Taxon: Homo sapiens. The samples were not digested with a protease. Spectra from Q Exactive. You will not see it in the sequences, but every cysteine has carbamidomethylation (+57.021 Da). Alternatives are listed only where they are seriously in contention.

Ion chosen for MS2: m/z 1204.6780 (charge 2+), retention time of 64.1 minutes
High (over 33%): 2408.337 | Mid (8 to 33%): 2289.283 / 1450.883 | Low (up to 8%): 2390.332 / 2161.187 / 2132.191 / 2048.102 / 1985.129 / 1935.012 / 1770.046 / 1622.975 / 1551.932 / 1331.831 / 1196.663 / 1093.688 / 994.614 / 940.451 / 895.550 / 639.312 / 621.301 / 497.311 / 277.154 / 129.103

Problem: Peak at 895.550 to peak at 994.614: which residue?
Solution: The two peaks differ by 99.064; this matches valine (V), residue mass 99.068.

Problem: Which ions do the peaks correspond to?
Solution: 277.154: b2 | 621.301: b6-H2O | 639.312: b6 | 895.550: y7 | 940.451: b9-H2O | 994.614: y8 | 1093.688: y9 | 1450.883: y12 | 1551.932: y13 | 1622.975: y14 | 1770.046: y15 | 1935.012: b17 | 1985.129: y18 | 2048.102: b18 | 2132.191: y19 | 2161.187: b19 | 2289.283: b20 | 2408.337: precursor

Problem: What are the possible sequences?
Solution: LYFGSAFATPFLVVRHQLLKT
Conf.: 0.99